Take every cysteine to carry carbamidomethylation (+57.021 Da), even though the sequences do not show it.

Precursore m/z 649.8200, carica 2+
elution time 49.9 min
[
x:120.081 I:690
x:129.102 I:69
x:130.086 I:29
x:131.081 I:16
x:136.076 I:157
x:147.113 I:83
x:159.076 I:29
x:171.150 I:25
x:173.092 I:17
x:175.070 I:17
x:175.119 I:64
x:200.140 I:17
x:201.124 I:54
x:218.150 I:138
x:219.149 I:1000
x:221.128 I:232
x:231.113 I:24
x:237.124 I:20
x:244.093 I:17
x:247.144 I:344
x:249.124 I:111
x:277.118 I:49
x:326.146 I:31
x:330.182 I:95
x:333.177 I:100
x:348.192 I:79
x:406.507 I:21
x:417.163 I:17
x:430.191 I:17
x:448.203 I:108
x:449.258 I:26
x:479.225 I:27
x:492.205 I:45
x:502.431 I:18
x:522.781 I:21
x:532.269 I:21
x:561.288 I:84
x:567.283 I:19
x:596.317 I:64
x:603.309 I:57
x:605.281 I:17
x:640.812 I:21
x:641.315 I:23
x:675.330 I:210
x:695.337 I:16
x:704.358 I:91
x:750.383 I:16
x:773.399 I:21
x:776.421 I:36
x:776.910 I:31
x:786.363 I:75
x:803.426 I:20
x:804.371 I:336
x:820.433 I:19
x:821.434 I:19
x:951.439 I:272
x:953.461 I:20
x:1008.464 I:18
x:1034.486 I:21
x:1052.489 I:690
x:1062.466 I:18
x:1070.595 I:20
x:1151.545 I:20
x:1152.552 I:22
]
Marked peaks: 120.081 is Imm-F | 129.102 is y1-H2O+ | 130.086 is y1-NH3+ | 147.113 is y1+ | 200.140 is y2-H2O+ | 201.124 is y2-NH3+ | 218.150 is y2+ | 219.149 is a2+ | 221.128 is int. TF-CO | 231.113 is int. TF-H2O | 244.093 is int. EN | 247.144 is b2+ | 249.124 is int. TF | 277.118 is int. FE | 330.182 is b3-H2O+ | 333.177 is y3+ | 348.192 is b3+ | 430.191 is y4-H2O+ | 448.203 is y4+ | 561.288 is y5+ | 567.283 is y10-H2O++ | 640.812 is parent-H2O++ | 641.315 is parent-H2O++ iso1 | 675.330 is y6+ | 786.363 is y7-H2O+ | 804.371 is y7+ | 951.439 is y8+ | 1034.486 is y9-H2O+ | 1052.489 is y9+
Putative peptide: FVTFENIDDAK
Conf.: confident, 99%
Modified residues: none
Taxon: Homo sapiens
Residues the ladder does not order: F1-V2

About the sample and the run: Derived from Homo sapiens. The fragmentation method was HCD.